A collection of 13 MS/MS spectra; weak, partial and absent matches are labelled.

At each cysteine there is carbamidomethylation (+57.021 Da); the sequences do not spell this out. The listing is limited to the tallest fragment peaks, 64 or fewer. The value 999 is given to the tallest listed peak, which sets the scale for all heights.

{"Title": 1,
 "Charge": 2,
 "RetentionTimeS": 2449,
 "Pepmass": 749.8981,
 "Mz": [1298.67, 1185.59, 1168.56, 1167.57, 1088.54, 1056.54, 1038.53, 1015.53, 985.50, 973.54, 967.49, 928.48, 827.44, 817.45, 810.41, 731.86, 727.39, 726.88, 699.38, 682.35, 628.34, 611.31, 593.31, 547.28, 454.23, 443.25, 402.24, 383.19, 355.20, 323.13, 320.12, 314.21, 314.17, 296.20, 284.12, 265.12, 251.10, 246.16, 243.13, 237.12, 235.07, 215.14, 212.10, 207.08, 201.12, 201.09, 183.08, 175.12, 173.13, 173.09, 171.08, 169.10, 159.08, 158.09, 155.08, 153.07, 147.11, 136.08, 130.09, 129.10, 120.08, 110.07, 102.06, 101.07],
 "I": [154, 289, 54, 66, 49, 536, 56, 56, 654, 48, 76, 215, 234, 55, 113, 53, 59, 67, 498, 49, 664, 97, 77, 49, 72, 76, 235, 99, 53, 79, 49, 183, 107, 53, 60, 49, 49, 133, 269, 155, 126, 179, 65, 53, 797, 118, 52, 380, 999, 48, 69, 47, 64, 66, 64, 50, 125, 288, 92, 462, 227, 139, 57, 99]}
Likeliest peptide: TVLEAGTQAPEGVAR, probability 99%
Mods: none; Share of listed intensity explained: 75%; Organism: Homo sapiens
Ion assignments: 101.07: immonium Q | 102.06: immonium E | 158.09: y1-NH3 | 159.08: int GT | 169.10: int AP | 173.09: int EA-CO | 173.13: a2 | 175.12: y1 | 183.08: int EA-H2O | 201.09: int EA | 201.12: b2 | 215.14: int LE-CO | 243.13: int LE | 246.16: y2 | 284.12: int PEG | 296.20: b3-H2O | 314.17: int LEA | 314.21: b3 | 383.19: int PEGV | 402.24: y4 | 443.25: b4 | 454.23: int PEGVA | 611.31: y6-NH3 | 628.34: y6 | 682.35: y7-NH3 | 699.38: y7 | 810.41: y8-NH3 | 827.44: y8 | 928.48: y9 | 967.49: y10-H2O | 985.50: y10 | 1038.53: y11-H2O | 1056.54: y11 | 1167.57: y12-H2O | 1168.56: y12-NH3 | 1185.59: y12 | 1298.67: y13

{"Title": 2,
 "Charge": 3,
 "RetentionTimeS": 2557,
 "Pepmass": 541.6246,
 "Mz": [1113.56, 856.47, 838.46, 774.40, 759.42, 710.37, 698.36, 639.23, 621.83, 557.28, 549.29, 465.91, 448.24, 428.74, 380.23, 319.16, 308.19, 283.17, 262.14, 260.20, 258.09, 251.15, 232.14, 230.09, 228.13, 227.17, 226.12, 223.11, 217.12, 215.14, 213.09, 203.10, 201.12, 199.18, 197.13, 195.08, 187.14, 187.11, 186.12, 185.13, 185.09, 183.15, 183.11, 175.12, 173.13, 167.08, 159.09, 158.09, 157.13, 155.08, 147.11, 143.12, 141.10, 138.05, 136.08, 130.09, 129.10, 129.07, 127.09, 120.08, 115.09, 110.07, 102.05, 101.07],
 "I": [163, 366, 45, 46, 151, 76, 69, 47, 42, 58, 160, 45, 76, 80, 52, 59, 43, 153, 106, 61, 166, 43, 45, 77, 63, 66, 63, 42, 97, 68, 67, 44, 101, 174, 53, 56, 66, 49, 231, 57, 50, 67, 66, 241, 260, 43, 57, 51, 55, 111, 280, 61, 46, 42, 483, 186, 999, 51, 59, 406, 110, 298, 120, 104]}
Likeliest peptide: GGLPGKPCPPITSVDK, probability 99%
Mods: only the fixed ones; Share of listed intensity explained: 40%; Organism: Homo sapiens
Ion assignments: 129.10: y1-H2O | 130.09: y1-NH3 | 147.11: y1 | 228.13: b3 | 262.14: y2 | 283.17: int PGK | 308.19: int PPI | 380.23: int PGKP | 428.74: y8++ | 448.24: y4 | 465.91: y13+++ | 549.29: y5 | 557.28: y10++ | 698.36: y13++ | 759.42: y7 | 838.46: y8-H2O | 856.47: y8 | 1113.56: y10

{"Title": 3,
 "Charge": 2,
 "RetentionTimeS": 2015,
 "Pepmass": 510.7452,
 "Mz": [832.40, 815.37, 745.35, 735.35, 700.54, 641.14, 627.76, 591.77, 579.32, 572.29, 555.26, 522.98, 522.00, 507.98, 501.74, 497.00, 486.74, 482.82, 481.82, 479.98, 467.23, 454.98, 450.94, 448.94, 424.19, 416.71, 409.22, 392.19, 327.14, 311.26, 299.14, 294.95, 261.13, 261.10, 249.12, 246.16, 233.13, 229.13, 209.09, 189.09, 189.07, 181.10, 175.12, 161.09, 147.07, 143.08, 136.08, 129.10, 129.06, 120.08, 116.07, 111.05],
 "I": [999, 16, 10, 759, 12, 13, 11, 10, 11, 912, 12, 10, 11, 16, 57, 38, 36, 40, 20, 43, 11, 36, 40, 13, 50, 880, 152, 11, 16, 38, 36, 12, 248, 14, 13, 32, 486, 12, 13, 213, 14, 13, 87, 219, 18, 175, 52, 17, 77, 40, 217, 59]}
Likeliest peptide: STPYYYAR, probability 99%
Mods: none; Share of listed intensity explained: 83%; Organism: Homo sapiens
Ion assignments: 136.08: immonium Y | 161.09: a2 | 175.12: y1 | 189.09: b2 | 229.13: y2-NH3 | 233.13: int PY-CO | 246.16: y2 | 261.13: int PY | 299.14: int YY-CO | 327.14: int YY | 392.19: y3-NH3 | 409.22: y3 | 416.71: y6++ | 424.19: int PYY | 467.23: y7++ | 501.74: precursor-H2O++ | 555.26: y4-NH3 | 572.29: y4 | 735.35: y5 | 815.37: y6-NH3 | 832.40: y6

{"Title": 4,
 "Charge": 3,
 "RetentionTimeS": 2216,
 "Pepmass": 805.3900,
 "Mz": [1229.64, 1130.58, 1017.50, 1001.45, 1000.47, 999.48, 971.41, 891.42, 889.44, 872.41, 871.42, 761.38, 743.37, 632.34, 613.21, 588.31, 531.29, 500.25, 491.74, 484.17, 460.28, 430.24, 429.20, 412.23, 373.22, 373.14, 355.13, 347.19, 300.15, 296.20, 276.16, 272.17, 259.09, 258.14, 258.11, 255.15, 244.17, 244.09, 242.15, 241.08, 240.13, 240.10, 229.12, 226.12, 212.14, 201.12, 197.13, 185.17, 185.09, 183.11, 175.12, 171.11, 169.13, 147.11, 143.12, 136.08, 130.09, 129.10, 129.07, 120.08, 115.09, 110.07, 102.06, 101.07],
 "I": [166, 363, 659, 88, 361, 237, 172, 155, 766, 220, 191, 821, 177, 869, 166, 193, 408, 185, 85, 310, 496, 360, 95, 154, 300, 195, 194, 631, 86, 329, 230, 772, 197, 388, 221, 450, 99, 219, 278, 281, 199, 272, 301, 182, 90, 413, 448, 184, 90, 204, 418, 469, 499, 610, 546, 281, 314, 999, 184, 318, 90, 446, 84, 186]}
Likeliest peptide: AVEEN[+0.9840]QESTPVVIQQETTGTPR, probability 55%; AVEENQ[+0.9840]ESTPVVIQQETTGTPR, probability 35%; AVEENQESTPVVIQQETTGTPR at M+1, probability 5%
Organism: Homo sapiens
Ion assignments (first sequence): 101.07: immonium Q | 102.06: immonium E | 143.12: a2 | 169.13: int PV-CO | 171.11: b2 | 175.12: y1 | 197.13: int PV | 201.12: int VE-CO | 229.12: int VE | 240.10: int QE-H2O | 241.08: int EE-H2O | 242.15: int IQ | 244.09: int N[+0.9840]Q | 255.15: y2-NH3 | 258.11: int QE | 259.09: int EE | 272.17: y2 | 296.20: int PVV | 300.15: b3 | 355.13: int EN[+0.9840]Q-H2O | 373.14: int EN[+0.9840]Q | 373.22: y3 | 412.23: y4-H2O | 429.20: b4 | 430.24: y4 | 500.25: y9-H2O++ | 531.29: y5 | 632.34: y6 | 743.37: y7-H2O | 761.38: y7 | 871.42: y8-H2O | 872.41: y8-NH3 | 889.44: y8 | 971.41: b9-H2O | 999.48: y9-H2O | 1000.47: y9-NH3 | 1017.50: y9 | 1130.58: y10

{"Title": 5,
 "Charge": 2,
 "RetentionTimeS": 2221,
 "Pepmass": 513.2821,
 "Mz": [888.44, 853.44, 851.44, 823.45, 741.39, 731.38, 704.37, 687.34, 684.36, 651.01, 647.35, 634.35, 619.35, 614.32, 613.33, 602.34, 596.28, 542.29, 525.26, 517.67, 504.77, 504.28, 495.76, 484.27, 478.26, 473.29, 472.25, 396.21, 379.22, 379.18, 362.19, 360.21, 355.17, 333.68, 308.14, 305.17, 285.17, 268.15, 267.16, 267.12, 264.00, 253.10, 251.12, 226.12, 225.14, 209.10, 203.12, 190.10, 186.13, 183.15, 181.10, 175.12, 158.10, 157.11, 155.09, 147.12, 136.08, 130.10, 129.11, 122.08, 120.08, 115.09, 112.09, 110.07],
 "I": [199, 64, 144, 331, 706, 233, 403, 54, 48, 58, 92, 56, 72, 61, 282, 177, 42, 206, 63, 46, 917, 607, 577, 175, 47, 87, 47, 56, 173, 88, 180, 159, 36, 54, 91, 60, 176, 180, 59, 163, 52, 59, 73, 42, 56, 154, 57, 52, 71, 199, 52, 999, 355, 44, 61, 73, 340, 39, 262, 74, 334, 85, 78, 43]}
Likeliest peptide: KRGAAYGFR, probability 60%
Ion assignments: 504.28: precursor-H2O++ | 504.77: precursor-NH3++ | 596.28: y5-NH3 | 851.44: b8

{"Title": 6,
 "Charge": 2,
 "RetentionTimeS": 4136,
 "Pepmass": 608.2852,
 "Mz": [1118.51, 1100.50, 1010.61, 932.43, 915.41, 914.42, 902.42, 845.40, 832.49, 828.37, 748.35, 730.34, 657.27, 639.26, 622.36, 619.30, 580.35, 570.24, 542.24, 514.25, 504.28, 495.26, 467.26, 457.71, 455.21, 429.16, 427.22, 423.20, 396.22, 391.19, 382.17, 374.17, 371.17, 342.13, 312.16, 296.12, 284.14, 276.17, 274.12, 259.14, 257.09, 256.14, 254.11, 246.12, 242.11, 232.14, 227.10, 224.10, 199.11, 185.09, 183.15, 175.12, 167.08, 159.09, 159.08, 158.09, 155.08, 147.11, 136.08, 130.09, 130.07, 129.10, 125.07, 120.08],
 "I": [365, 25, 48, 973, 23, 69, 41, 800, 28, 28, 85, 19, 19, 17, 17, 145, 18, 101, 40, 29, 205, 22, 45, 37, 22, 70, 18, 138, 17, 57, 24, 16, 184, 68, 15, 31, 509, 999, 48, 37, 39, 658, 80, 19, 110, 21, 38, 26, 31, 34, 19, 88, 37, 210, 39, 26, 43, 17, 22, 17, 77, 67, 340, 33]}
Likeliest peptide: PWSPEDIDTR, probability 99%
Mods: none; Share of listed intensity explained: 82%; Organism: Homo sapiens
Ion assignments: 158.09: y1-NH3 | 159.09: immonium W | 167.08: int SP-H2O | 175.12: y1 | 185.09: int SP | 199.11: int PE-CO | 227.10: int PE | 246.12: int WS-CO | 256.14: a2 | 259.14: y2-NH3 | 274.12: int WS | 276.17: y2 | 284.14: b2 | 342.13: int PED | 371.17: b3 | 374.17: y3-NH3 | 391.19: y3 | 423.20: y7++ | 429.16: int SPED | 455.21: int PEDI | 457.71: y8-H2O++ | 504.28: y4 | 570.24: int PEDID | 619.30: y5 | 730.34: y6-H2O | 748.35: y6 | 828.37: y7-NH3 | 845.40: y7 | 914.42: y8-H2O | 915.41: y8-NH3 | 932.43: y8 | 1100.50: y9-H2O | 1118.51: y9

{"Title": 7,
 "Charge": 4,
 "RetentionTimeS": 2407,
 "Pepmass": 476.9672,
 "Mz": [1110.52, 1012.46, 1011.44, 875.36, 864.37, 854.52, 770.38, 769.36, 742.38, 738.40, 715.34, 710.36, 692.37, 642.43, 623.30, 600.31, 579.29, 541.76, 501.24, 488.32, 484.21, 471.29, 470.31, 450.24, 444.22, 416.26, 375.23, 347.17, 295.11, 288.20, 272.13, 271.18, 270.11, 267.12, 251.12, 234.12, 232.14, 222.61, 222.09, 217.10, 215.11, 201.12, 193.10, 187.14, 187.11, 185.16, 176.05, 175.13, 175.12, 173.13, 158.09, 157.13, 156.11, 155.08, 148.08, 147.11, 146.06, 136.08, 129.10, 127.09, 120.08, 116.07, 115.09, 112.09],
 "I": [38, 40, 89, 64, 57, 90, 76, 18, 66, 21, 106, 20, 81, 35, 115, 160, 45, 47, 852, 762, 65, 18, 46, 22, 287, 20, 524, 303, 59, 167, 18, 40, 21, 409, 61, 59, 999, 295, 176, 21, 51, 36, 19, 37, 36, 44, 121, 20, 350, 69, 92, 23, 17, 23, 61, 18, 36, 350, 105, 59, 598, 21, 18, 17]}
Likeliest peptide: [+43.0058]-HTIQRMYGCDVGPDGR, probability 99%
Mods: carbamylation on the N-terminus; Share of listed intensity explained: 54%
Ion assignments: 112.09: immonium R-NH3 | 127.09: int GP-CO | 136.08: immonium Y | 155.08: int GP | 158.09: y1-NH3 | 175.12: y1 | 215.11: y2-NH3 | 222.61: y4++ | 232.14: y2 | 251.12: y5++ | 267.12: int MY-CO | 270.11: int GPD | 295.11: int MY | 347.17: y3 | 444.22: y4 | 484.21: y5-NH3 | 501.24: y5 | 600.31: y6 | 715.34: y7 | 875.36: y8

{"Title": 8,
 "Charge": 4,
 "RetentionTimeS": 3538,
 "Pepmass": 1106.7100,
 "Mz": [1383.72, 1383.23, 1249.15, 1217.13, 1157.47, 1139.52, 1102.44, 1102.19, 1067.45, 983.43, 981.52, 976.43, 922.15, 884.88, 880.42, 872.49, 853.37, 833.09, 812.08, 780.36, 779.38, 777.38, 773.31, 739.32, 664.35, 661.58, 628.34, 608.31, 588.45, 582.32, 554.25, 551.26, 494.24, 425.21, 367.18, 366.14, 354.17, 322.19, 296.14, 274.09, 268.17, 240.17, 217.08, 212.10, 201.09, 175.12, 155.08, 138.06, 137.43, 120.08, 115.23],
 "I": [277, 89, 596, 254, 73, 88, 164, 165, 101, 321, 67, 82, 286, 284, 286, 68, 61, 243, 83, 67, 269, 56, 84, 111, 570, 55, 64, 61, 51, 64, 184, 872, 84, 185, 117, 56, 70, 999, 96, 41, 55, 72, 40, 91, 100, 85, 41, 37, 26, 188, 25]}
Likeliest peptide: [+43.0058]-SCLCPPGFSGNFCEIVANSCTPNPCENDGVCTDIGGDFR, probability 60%
Ion assignments: 120.08: immonium F | 155.08: int PG | 175.12: y1 | 212.10: int PN | 217.08: int TD | 322.19: y2 | 494.24: y4 | 551.26: y5 | 664.35: y6 | 779.38: y7 | 880.42: y8 | 1139.52: y10

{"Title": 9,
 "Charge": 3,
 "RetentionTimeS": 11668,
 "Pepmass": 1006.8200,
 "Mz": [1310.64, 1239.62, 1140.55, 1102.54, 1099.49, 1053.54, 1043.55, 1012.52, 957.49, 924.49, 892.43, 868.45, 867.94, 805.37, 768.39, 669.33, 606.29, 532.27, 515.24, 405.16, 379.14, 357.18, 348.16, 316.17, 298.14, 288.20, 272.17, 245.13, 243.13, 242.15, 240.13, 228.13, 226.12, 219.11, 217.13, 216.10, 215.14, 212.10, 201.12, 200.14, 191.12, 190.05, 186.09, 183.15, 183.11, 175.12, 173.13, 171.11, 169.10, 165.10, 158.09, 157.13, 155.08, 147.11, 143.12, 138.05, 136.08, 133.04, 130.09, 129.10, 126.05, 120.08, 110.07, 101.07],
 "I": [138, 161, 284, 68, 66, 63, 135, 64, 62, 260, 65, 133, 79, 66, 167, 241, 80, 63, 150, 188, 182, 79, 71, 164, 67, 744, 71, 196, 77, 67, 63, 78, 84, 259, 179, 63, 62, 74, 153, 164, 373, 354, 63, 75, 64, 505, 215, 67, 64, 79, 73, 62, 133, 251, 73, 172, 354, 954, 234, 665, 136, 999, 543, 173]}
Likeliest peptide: AFCPFASSQVALENANAVSEGVVHEDLR at M+1, probability 85%
Mods: only the fixed ones; Share of listed intensity explained: 63%; Organism: Homo sapiens
Ion assignments: 101.07: immonium Q | 110.07: immonium H | 120.08: immonium F | 133.04: immonium C(cam) | 143.12: int VA-CO | 158.09: y1-NH3 | 171.11: int VA | 175.12: y1 | 186.09: int NA | 191.12: a2 | 200.14: int QV-CO | 215.14: int LE-CO | 216.10: int SQ | 217.13: int PF-CO | 219.11: b2 | 228.13: int QV | 243.13: int LE | 245.13: int PF | 288.20: y2 | 316.17: int PFA | 357.18: int LEN | 379.14: b3 | 405.16: int FCP | 515.24: y4-NH3 | 532.27: y4 | 669.33: y5 | 768.39: y6 | 924.49: y8 | 1053.54: y9 | 1140.55: y10 | 1239.62: y11

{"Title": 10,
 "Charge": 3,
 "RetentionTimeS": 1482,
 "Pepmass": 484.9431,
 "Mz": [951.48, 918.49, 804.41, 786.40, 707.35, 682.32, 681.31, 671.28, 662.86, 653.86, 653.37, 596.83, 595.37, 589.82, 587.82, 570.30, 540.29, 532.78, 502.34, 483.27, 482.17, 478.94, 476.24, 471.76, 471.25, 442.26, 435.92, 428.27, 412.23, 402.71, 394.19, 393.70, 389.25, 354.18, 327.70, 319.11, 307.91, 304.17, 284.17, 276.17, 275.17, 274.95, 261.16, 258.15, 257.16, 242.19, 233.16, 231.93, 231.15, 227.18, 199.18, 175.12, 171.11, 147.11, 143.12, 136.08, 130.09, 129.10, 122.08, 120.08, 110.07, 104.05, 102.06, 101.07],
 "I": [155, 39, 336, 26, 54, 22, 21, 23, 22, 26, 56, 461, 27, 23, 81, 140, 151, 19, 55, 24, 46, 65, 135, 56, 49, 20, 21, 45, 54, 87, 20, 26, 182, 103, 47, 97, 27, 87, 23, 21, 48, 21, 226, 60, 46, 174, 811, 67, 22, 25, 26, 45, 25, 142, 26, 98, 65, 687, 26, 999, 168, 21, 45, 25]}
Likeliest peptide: FILKFPHSAHQK, probability 99%
Mods: none; Share of listed intensity explained: 85%; Organism: Homo sapiens
Ion assignments: 101.07: immonium Q | 110.07: immonium H | 120.08: immonium F | 129.10: y1-H2O | 130.09: y1-NH3 | 147.11: y1 | 199.18: int IL-CO | 227.18: int IL | 233.16: a2 | 242.19: int LK | 257.16: y2-H2O | 258.15: y2-NH3 | 261.16: b2 | 275.17: y2 | 276.17: int KF | 354.18: y6++ | 389.25: int LKF | 393.70: y7-H2O++ | 394.19: y7-NH3++ | 402.71: y7++ | 412.23: y3 | 435.92: y11+++ | 442.26: b7++ | 476.24: y8++ | 478.94: precursor-H2O+++ | 483.27: y4 | 502.34: b4 | 540.29: y9++ | 570.30: y5 | 587.82: y10-H2O++ | 589.82: b10++ | 596.83: y10++ | 653.37: y11++ | 653.86: b11++ | 707.35: y6 | 786.40: y7-H2O | 804.41: y7 | 951.48: y8

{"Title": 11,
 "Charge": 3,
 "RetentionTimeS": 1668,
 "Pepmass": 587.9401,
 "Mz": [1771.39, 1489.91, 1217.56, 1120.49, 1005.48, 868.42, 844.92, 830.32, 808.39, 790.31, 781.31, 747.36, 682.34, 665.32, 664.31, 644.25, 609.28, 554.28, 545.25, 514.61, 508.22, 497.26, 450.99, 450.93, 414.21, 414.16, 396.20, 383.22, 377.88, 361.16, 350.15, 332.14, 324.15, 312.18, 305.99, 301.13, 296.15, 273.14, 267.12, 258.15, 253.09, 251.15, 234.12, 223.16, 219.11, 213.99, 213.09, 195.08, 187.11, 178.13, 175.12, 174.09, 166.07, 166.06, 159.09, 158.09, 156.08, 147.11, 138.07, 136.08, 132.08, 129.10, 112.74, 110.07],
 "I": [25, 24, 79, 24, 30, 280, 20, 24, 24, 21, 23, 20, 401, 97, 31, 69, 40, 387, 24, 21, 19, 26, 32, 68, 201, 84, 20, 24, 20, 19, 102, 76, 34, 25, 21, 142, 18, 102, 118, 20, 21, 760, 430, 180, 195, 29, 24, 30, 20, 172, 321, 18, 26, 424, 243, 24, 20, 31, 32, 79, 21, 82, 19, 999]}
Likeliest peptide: IHYMPDHWQGNAHR, probability 99%
Mods: none; Share of listed intensity explained: 67%; Organism: Homo sapiens
Ion assignments: 110.07: immonium H | 136.08: immonium Y | 158.09: y1-NH3 | 159.09: immonium W | 175.12: y1 | 213.09: int PD | 223.16: a2 | 251.15: b2 | 253.09: int DH | 273.14: int HY-CO | 296.15: int HW-CO | 301.13: int HY | 312.18: y2 | 324.15: int HW | 350.15: int PDH | 383.22: y3 | 396.20: b3-H2O | 414.21: b3 | 497.26: y4 | 545.25: b4 | 554.28: y5 | 609.28: y10++ | 665.32: y6-NH3 | 682.34: y6 | 868.42: y7 | 1005.48: y8 | 1217.56: y10

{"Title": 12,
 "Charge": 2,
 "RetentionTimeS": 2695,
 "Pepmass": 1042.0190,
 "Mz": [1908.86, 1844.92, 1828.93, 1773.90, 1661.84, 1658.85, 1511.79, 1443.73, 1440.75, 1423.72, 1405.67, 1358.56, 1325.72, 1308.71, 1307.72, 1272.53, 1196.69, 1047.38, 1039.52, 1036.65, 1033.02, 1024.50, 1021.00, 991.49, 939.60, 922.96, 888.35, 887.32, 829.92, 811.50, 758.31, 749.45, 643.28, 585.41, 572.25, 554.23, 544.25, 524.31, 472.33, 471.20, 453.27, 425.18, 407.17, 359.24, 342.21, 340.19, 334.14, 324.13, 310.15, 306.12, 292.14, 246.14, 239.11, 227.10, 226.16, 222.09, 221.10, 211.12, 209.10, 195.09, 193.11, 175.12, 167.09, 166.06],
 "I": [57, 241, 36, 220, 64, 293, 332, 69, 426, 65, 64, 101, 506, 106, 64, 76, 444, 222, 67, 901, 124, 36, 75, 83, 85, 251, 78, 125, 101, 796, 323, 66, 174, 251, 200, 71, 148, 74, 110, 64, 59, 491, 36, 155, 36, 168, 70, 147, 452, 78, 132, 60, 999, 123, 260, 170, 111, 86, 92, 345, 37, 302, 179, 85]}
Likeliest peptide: THADFADECPKPELLAIR, probability 99%
Mods: only the fixed ones; Share of listed intensity explained: 84%; Organism: Homo sapiens
Ion assignments: 175.12: y1 | 209.10: int HA | 211.12: a2 | 221.10: b2-H2O | 226.16: int PK | 227.10: int PE | 239.11: b2 | 292.14: b3-H2O | 310.15: b3 | 324.13: int HAD | 334.14: int ADF | 340.19: int PEL | 342.21: y3-NH3 | 359.24: y3 | 407.17: b4-H2O | 425.18: b4 | 471.20: int HADF | 472.33: y4 | 524.31: int PELLA | 544.25: a5 | 554.23: b5-H2O | 572.25: b5 | 585.41: y5 | 643.28: b6 | 758.31: b7 | 811.50: y7 | 829.92: y14++ | 922.96: y16++ | 939.60: y8 | 991.49: y17++ | 1033.02: precursor-H2O++ | 1036.65: y9 | 1047.38: b9 | 1196.69: y10 | 1272.53: b11 | 1307.72: y11-H2O | 1325.72: y11 | 1423.72: y12-NH3 | 1440.75: y12 | 1511.79: y13 | 1658.85: y14 | 1773.90: y15 | 1844.92: y16

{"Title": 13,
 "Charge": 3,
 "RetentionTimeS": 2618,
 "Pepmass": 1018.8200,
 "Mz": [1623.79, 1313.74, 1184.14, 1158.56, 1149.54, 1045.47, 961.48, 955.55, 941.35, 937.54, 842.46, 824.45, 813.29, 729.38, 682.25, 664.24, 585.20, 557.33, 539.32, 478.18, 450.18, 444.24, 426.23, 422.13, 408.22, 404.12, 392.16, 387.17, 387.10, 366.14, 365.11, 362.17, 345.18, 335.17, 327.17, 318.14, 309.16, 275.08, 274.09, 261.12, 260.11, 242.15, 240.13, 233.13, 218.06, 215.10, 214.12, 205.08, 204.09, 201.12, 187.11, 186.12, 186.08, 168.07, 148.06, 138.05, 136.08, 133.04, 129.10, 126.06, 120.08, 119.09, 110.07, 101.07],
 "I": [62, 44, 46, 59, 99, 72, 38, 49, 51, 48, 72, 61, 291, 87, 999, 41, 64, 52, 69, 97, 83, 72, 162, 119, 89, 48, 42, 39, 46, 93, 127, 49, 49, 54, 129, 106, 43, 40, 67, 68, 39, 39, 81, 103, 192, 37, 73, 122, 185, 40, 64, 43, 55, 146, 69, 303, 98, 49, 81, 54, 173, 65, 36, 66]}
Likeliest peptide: ASVSVLGDILGSAMQNTQNLLQMPYGCGE at M+1, probability 85%
Mods: only the fixed ones; Share of listed intensity explained: 63%; Organism: Homo sapiens
Ion assignments: 101.07: immonium Q | 133.04: immonium C(cam) | 136.08: immonium Y | 148.06: y1 | 187.11: int SV | 205.08: y2 | 218.06: int GC | 233.13: int PY-CO | 240.13: b3-H2O | 242.15: int LQ | 260.11: int MQ | 261.12: int PY | 275.08: int GCG | 318.14: int PYG | 327.17: b4-H2O | 345.18: b4 | 365.11: y3 | 392.16: int MPY | 404.12: y4-H2O | 422.13: y4 | 426.23: b5-H2O | 444.24: b5 | 478.18: int PYGC | 539.32: b6-H2O | 557.33: b6 | 585.20: y5 | 664.24: y6-H2O | 682.25: y6 | 729.38: b8 | 813.29: y7 | 824.45: b9-H2O | 842.46: b9 | 937.54: b10-H2O | 941.35: y8 | 955.55: b10

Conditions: organism=Homo sapiens. Fragmentation by HCD.